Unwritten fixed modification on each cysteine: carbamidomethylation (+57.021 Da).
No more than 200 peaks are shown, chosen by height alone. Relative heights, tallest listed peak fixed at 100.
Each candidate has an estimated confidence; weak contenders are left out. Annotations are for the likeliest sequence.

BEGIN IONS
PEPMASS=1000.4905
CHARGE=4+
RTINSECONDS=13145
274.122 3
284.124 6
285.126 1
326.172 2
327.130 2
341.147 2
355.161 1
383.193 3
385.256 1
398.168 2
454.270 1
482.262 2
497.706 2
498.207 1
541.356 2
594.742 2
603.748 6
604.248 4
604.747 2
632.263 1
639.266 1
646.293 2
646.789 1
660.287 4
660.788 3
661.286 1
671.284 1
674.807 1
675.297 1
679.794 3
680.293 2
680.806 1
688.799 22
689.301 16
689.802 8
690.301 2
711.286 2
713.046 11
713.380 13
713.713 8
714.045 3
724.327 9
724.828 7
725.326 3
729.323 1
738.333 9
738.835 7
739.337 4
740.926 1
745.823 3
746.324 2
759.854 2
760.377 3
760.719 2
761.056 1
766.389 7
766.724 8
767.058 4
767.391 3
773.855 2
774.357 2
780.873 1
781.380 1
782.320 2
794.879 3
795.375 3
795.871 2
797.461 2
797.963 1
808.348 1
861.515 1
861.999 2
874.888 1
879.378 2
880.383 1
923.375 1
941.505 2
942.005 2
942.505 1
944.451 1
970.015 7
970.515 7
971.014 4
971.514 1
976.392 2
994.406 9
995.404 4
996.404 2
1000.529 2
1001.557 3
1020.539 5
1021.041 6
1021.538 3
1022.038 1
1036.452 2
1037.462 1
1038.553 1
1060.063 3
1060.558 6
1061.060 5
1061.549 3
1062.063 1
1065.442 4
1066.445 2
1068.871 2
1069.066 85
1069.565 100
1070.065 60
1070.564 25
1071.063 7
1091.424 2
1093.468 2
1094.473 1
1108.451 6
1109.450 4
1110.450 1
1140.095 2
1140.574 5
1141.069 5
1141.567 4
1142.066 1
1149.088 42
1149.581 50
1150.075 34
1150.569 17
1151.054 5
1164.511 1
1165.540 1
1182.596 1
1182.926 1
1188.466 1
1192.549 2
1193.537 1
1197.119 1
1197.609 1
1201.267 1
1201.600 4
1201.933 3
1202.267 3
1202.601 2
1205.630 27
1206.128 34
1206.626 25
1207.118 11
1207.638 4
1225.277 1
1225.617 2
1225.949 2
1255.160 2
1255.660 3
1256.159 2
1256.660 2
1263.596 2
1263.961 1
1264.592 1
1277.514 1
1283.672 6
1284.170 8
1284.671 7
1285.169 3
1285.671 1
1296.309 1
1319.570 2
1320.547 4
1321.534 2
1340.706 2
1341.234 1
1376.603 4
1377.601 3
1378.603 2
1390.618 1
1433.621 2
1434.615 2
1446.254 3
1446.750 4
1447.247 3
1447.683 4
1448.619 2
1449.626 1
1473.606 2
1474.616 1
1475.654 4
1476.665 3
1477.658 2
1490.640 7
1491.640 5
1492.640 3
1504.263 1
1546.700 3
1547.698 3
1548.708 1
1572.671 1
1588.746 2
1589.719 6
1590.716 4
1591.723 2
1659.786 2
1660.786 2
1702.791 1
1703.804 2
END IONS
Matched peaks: 385.26 (y_3) | 541.36 (y_4) | 740.93 (y_12^2+) | 797.46 (y_13^2+) | 941.51 (y_15^2+) | 970.02 (y_16^2+) | 1020.54 (y_17^2+) | 1069.07 (y_18^2+) | 713.05 (y_18^3+) | 1149.09 (y_19^2+) | 766.39 (y_19^3+) | 1205.63 (y_20^2+) | 1255.16 (y_21^2+) | 1283.67 (y_22^2+) | 1446.25 (y_25^2+) | 1201.27 (y_32^3+) | 327.13 (b_3) | 398.17 (b_4) | 1108.45 (b_11) | 1320.55 (b_13) | 1433.62 (b_14) | 1490.64 (b_15) | 745.82 (b_15^2+) | 1589.72 (b_16) | 1702.79 (b_17) | 1060.06 (y_18-18^2+) | 1060.56 (y_18-17^2+) | 1140.57 (y_19-17^2+) | 1197.12 (y_20-17^2+) | 274.12 (internal CL) | 284.12 (internal PDA) | 326.17 (internal PDL) | 341.15 (internal PDAG) | 383.19 (internal PDLG) | 482.26 (internal PDLGV) | 285.13 (internal PDA M+1) | 713.38 (y_18^3+ M+1) | 713.71 (y_18^3+ M+2) | 714.05 (y_18^3+ M+3) | 746.32 (b_15^2+ M+1) | 766.72 (y_19^3+ M+1) | 767.06 (y_19^3+ M+2) | 767.39 (y_19^3+ M+3) | 797.96 (y_13^2+ M+1) | 942.01 (y_15^2+ M+1) | 942.51 (y_15^2+ M+2) | 970.52 (y_16^2+ M+1) | 971.01 (y_16^2+ M+2) | 971.51 (y_16^2+ M+3) | 1021.04 (y_17^2+ M+1) | 1021.54 (y_17^2+ M+2) | 1022.04 (y_17^2+ M+3) | 1061.06 (y_18-17^2+ M+1) | 1069.57 (y_18^2+ M+1) | 1070.07 (y_18^2+ M+2) | 1070.56 (y_18^2+ M+3) | 1109.45 (b_11 M+1) | 1110.45 (b_11 M+2) | 1141.07 (y_19-17^2+ M+1) | 1141.57 (y_19-17^2+ M+2) | 1142.07 (y_19-17^2+ M+3) | 1149.58 (y_19^2+ M+1) | 1150.08 (y_19^2+ M+2) | 1150.57 (y_19^2+ M+3) | 1201.60 (y_32^3+ M+1) | 1201.93 (y_32^3+ M+2) | 1202.27 (y_32^3+ M+3) | 1206.13 (y_20^2+ M+1) | 1206.63 (y_20^2+ M+2) | 1207.12 (y_20^2+ M+3) | 1255.66 (y_21^2+ M+1) | 1256.16 (y_21^2+ M+2) | 1256.66 (y_21^2+ M+3) | 1284.17 (y_22^2+ M+1) | 1284.67 (y_22^2+ M+2) | 1285.17 (y_22^2+ M+3) | 1434.62 (b_14 M+1) | 1446.75 (y_25^2+ M+1) | 1447.25 (y_25^2+ M+2) | 1491.64 (b_15 M+1) | 1492.64 (b_15 M+2) | 1590.72 (b_16 M+1) | 1591.72 (b_16 M+2) | 1703.80 (b_17 M+1)
ID: (+43.01)-APDAGGCLHADPDLGVLCPTGCQLQEALLQQERPIR
Certainty: 90%
Alternative assignments: none in contention
Mods: carbamylation on the N-terminus
Mass error: +3.3 ppm
Matched intensity: 72%
Backbone bonds with an ion: 16 of 35
Species: Homo sapiens
Neutral mass: 3997.933 Da

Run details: The sample under study is from Homo sapiens. Enzyme: trypsin. Dissociation method: HCD.